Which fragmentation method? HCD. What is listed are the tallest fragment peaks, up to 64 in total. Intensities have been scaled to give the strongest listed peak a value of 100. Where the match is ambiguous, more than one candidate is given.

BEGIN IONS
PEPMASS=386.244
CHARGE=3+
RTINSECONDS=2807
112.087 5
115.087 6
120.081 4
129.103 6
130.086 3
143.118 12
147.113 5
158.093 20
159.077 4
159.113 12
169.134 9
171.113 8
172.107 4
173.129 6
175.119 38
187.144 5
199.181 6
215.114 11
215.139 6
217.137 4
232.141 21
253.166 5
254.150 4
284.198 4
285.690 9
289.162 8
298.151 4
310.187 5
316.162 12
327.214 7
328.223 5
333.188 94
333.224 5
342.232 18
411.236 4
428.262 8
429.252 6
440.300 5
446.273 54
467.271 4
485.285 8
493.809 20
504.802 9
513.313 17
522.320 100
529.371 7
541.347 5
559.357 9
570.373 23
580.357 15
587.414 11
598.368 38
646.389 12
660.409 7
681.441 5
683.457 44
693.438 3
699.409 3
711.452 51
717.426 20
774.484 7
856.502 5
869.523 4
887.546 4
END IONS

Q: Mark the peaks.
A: 175.119 [y1 +R]; 333.188 [y3 +SA]; 446.273 [y4 +L]; 559.357 [y5 +L]; 660.409 [y6 +T]; 717.426 [y7 +G]; 493.809 [y9++ +LR]; 522.320 [y10++ +G]; 171.113 [b2 +LG]; 284.198 [b3 +L]; 440.300 [b4 +R]; 598.368 [b6 +GT]; 711.452 [b7 +L]; 158.093 [y1-NH3]; 316.162 [y3-NH3]; 428.262 [y4-H2O]; 541.347 [y5-H2O]; 699.409 [y7-H2O]; 856.502 [y8-NH3]; 513.313 [y10-H2O++]; 580.357 [b6-H2O]; 693.438 [b7-H2O]; 143.118 [a2]; 570.373 [a6]; 683.457 [a7]; 159.077 [internal-GT]; 187.144 [internal-TL-CO]; 215.139 [internal-TL]; 327.214 [internal-GLR]; 328.223 [internal-TLL]; 112.087 [imm R-NH3]

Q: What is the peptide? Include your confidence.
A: LGLRGTLLSAR (high, 99%)

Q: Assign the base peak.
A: For m/z 522.320, the assignment is y10++: the last 10 residues (GLRGTLLSAR), charge 2+.

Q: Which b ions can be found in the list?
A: b2, b3, b4, b6 and b7.

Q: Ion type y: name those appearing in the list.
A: y1, y3, y4, y5, y6, y7, y9 and y10.

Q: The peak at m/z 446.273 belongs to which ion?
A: It is y4 at m/z 446.273: the last 4 residues (LSAR), charge 1+.